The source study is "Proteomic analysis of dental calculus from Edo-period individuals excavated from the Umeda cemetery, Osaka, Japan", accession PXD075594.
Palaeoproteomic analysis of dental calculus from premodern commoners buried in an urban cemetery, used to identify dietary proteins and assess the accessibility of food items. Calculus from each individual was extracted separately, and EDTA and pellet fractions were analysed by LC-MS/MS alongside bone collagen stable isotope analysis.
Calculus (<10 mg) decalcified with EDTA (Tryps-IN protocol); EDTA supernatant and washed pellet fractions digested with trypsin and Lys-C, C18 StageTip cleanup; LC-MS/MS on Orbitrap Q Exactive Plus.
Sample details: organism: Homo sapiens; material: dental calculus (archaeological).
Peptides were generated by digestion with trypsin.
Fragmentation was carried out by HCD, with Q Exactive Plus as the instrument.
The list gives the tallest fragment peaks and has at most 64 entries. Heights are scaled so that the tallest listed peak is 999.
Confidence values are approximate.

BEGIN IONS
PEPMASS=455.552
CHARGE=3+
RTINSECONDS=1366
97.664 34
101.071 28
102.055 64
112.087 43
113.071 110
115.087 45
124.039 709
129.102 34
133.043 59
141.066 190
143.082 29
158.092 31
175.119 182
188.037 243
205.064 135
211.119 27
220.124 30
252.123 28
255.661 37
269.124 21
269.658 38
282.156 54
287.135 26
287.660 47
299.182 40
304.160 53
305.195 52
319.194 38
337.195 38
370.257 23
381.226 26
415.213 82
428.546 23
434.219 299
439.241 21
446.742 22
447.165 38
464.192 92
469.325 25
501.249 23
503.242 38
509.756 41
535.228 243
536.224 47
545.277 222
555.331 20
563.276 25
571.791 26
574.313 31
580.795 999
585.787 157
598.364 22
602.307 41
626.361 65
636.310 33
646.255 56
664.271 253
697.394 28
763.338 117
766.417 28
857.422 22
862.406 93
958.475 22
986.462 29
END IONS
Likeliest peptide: GM[Oxidation]AARVVEAC[Carbamidomethyl]ER, almost certain, 99%
Mods: oxidation on M2 and carbamidomethylation on C10
Explained intensity: 62%
Stretches of unproven order: G1-M2
Peak assignments: 175.119 y1; 304.160 y2; 464.192 y3; 535.228 y4; 664.271 y5; 763.338 y6; 862.406 y7; 509.756 y8++; 545.277 y9++; 580.795 y10++; 205.064 b2; 503.242 b5; 252.123 b5++; 602.307 b6; 158.092 y1-NH3; 287.135 y2-NH3; 447.165 y3-NH3; 646.255 y5-H2O; 501.249 y8-NH3++; 571.791 y10-H2O++; 141.066 b2-CH4SO; 439.241 b5-CH4SO; 766.417 b8-CH4SO; 574.313 a6; 434.219 p-CH4SO+++; 115.087 int. AA-CO; 143.082 int. AA; 299.182 int. AAR; 102.055 E immonium; 112.087 R-NH3 immonium; 133.043 C(cam) immonium